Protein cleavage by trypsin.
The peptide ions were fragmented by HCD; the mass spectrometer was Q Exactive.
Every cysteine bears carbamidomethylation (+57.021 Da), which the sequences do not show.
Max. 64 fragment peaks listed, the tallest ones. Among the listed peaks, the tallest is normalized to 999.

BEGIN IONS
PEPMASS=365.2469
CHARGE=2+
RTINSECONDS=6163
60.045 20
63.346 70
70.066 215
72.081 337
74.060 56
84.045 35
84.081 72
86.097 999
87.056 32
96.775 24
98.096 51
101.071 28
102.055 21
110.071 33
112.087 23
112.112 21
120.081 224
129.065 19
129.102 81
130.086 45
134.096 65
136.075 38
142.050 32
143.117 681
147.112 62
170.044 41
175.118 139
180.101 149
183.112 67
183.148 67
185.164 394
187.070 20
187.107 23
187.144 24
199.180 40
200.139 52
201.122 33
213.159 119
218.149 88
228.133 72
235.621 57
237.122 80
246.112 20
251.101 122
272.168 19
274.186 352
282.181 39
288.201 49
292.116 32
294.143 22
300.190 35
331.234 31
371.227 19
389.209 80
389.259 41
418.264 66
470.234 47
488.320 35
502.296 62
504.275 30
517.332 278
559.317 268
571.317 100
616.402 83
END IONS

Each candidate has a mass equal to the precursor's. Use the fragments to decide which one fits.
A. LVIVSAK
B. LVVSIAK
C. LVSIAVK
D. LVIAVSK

Choice B, LVVSIAK.

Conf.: confident
Peak identities: 60.045 (imm. S); 72.081 (imm. V); 84.081 (imm. K-NH3); 86.097 (imm. L/I); 129.102 (y1-H2O); 130.086 (y1-NH3); 147.112 (y1); 185.164 (a2); 200.139 (y2-H2O); 201.122 (y2-NH3); 213.159 (b2); 218.149 (y2); 300.190 (y6-NH3^2); 331.234 (y3); 371.227 (int VSIA); 418.264 (y4); 517.332 (y5); 616.402 (y6)